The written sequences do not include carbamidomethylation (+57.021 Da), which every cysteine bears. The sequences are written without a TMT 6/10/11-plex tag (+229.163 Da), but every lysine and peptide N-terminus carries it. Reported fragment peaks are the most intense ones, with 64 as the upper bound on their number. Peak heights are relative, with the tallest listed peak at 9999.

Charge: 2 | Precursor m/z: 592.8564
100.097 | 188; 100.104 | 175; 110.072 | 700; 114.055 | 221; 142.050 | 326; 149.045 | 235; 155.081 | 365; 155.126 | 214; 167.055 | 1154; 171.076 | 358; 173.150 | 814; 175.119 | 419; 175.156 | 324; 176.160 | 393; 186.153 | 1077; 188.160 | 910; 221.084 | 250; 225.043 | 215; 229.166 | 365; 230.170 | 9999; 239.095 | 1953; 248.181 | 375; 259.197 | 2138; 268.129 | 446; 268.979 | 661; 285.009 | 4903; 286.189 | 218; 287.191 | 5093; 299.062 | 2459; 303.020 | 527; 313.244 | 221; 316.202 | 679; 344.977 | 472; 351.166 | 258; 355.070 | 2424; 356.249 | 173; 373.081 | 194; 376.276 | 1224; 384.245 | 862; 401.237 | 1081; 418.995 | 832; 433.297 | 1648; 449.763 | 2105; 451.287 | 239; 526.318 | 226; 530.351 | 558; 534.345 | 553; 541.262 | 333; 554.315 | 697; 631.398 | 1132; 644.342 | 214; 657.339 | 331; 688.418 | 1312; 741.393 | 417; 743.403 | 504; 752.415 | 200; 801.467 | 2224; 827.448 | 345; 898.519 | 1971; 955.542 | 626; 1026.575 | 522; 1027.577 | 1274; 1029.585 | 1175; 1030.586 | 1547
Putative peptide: GPP[Oxidation]GPTGK (90%)
Modified residues: oxidation on P3
Mass error: +1.3 ppm
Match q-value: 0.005
Order not shown by the fragments: none
Matched peaks:
100.097 | 188 ?; 100.104 | 175 ?; 110.072 | 700 ?; 114.055 | 221 ?; 142.050 | 326 ?; 149.045 | 235 ?; 155.081 | 365 ?; 155.126 | 214 ?; 167.055 | 1154 ?; 171.076 | 358 ?; 173.150 | 814 ?; 175.119 | 419 ?; 175.156 | 324 ?; 176.160 | 393 ?; 186.153 | 1077 ?; 188.160 | 910 ?; 221.084 | 250 ?; 225.043 | 215 ?; 229.166 | 365 ?; 230.170 | 9999 intact tag; 239.095 | 1953 ?; 248.181 | 375 ?; 259.197 | 2138 a1+; 268.129 | 446 internal PP[Oxidation]G; 268.979 | 661 ?; 285.009 | 4903 ?; 286.189 | 218 ?; 287.191 | 5093 b1+; 299.062 | 2459 ?; 303.020 | 527 ?; 313.244 | 221 ?; 316.202 | 679 y4++; 344.977 | 472 ?; 351.166 | 258 ?; 355.070 | 2424 ?; 356.249 | 173 a2+; 373.081 | 194 ?; 376.276 | 1224 y1+; 384.245 | 862 b2+; 401.237 | 1081 y6++; 418.995 | 832 ?; 433.297 | 1648 y2+; 449.763 | 2105 y7++; 451.287 | 239 ?; 526.318 | 226 a4+; 530.351 | 558 ?; 534.345 | 553 y3+; 541.262 | 333 ?; 554.315 | 697 b4+; 631.398 | 1132 y4+; 644.342 | 214 ?; 657.339 | 331 ?; 688.418 | 1312 y5+; 741.393 | 417 ?; 743.403 | 504 ?; 752.415 | 200 b6+; 801.467 | 2224 y6+; 827.448 | 345 ?; 898.519 | 1971 y7+; 955.542 | 626 ?; 1026.575 | 522 ?; 1027.577 | 1274 ?; 1029.585 | 1175 ?; 1030.586 | 1547 ?

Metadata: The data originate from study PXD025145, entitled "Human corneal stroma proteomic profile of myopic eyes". Organism: Homo sapiens. Conditions of this sample: run type: fraction series; material: corneal stroma tissue (surgical lenticule); clinical group: myopia; tmt channels: low myopia (3 pools) and high myopia (3 pools); fraction: fraction 8. The protein sample was treated with trypsin for digestion. The instrument was Q Exactive, and the fragmentation method was HCD.